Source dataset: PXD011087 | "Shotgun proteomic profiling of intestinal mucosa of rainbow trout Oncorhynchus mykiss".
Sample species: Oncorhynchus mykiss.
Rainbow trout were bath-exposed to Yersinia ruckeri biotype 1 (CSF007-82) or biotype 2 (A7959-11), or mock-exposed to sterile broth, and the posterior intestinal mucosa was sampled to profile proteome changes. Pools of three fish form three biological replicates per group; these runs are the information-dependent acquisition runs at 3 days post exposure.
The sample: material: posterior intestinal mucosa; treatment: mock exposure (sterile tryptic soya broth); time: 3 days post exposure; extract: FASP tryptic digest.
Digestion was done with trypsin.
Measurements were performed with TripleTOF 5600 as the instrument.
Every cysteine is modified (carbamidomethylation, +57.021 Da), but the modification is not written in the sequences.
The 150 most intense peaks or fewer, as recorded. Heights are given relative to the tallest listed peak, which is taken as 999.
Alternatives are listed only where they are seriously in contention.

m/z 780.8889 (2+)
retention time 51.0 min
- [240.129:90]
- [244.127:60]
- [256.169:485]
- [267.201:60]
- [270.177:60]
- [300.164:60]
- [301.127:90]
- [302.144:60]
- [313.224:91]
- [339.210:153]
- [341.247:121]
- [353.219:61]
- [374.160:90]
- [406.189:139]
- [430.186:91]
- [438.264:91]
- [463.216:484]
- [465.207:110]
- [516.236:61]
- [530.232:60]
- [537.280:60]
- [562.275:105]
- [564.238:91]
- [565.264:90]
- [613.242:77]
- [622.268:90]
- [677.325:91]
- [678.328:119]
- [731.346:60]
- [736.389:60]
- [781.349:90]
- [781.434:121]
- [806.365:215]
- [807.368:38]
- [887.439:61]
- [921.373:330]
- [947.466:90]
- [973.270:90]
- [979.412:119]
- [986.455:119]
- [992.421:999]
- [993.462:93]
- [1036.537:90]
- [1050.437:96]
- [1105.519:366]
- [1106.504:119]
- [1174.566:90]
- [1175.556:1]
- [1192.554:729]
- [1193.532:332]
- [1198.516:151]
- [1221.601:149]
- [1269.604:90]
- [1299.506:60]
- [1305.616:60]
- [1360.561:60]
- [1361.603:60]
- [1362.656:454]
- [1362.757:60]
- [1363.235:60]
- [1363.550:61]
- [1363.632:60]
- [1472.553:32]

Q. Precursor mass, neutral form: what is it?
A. 1559.763 Da, where the mass equals 2 times (m/z − 1.00728).

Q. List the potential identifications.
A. VVGLSLADEDVGGSDK 0.99

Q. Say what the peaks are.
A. 244.127 (y(2)-H2O+), 256.169 (b(3)+), 406.189 (y(4)+), 438.264 (b(5)-H2O+), 463.216 (y(5)+), 562.275 (y(6)+), 677.325 (y(7)+), 731.346 (y(15)++), 806.365 (y(8)+), 807.368 (y(8)+ iso1), 921.373 (y(9)+), 992.421 (y(10)+), 1105.519 (y(11)+), 1192.554 (y(12)+), 1305.616 (y(13)+), 1362.656 (y(14)+)

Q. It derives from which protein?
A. Thymus-specific serine protease (LOC110507581, A0A8C7TMC0), residues 224 to 239 (other genes whose proteins hold it: 2).